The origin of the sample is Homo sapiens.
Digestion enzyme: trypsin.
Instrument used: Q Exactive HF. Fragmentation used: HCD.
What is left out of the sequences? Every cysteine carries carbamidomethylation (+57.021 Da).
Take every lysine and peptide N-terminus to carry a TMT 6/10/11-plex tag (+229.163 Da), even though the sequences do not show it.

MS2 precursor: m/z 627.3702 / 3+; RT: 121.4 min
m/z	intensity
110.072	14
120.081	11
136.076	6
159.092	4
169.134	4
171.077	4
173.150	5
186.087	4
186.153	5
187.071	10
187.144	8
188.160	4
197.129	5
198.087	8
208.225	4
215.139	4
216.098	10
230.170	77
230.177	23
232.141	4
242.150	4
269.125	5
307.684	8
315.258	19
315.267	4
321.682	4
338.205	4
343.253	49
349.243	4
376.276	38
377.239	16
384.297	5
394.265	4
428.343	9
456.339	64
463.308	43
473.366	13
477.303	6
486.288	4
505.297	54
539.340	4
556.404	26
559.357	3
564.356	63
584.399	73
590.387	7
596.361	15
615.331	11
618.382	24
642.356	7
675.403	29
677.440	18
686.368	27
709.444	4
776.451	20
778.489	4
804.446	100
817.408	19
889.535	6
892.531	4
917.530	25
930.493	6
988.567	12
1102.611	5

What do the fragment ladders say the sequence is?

A neutral mass of 1879.089 Da follows from the precursor at m/z 627.3702 with charge 3+.

y ions read from the C-terminal end; the starting point is water plus a proton (19.018):
y1 376.276: +357.258 = K(+229.16)
y2 463.308: +87.032 = S
y3 564.356: +101.048 = T
y4 677.440: +113.084 = L/I
y5 778.489: +101.049 = T
y6 892.531: +114.042 = N
From the last y ion to the whole peptide (MH+): 987.57 = residues not identified by this step

b ladder, starting at 1.007 for a proton, read from the N-terminus:
b1 377.239: +376.232 = F with the terminal +229.16
b2 505.297: +128.058 = Q
b3 618.382: +113.085 = L/I
b4 675.403: +57.021 = G
b5 804.446: +129.043 = E
b6 917.530: +113.084 = L/I
b7 988.567: +71.037 = A
b8 1102.611: +114.044 = N

The sequence assigned to this spectrum is FQIGELANTLTSK, and its computed mass is 1879.082 Da. Telling L from I takes more than these masses.

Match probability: 99%
What each peak is: 120.081 immonium F, 186.087 internal AN, 187.071 internal GE, 187.144 internal TL-CO, 197.129 internal TL-H2O, 198.087 internal NT-H2O, 215.139 internal TL, 216.098 internal NT, 230.170 intact tag, 242.150 internal QI, 349.243 a(1), 376.276 y(1), 377.239 b(1), 463.308 y(2), 477.303 a(2), 505.297 b(2), 564.356 y(3), 590.387 a(3), 618.382 b(3), 675.403 b(4), 677.440 y(4), 776.451 a(5), 778.489 y(5), 804.446 b(5), 889.535 a(6), 892.531 y(6), 917.530 b(6), 988.567 b(7), 1102.611 b(8)